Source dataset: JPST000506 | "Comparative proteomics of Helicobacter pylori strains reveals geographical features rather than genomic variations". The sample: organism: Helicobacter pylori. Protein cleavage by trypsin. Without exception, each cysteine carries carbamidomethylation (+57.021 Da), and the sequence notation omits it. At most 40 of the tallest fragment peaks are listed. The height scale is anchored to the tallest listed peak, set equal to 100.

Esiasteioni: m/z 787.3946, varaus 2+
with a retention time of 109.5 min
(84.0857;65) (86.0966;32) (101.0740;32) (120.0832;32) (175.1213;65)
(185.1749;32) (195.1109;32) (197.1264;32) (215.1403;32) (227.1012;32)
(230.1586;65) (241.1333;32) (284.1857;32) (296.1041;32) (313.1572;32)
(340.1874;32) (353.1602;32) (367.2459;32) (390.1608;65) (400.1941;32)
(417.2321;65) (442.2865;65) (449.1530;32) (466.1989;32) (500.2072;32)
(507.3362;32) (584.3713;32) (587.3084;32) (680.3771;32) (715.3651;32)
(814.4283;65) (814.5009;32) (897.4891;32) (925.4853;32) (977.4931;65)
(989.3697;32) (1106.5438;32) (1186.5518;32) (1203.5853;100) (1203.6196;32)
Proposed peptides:
- ELQPEYVQGINQR (prob. 0.99)
Precursor mass error: -9.5 ppm; Bond coverage: 8 of 12; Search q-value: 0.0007; Observed mass: 1572.775 Da
Peak labels:
86.0966  Imm-L/I
175.1213  y1
215.1403  a2
390.1608  int(PEY)
400.1941  y3-NH3
417.2321  y3
587.3084  y5
715.3651  y6
814.4283  y7
977.4931  y8
1106.5438  y9
1186.5518  y10-NH3
1203.6196  y10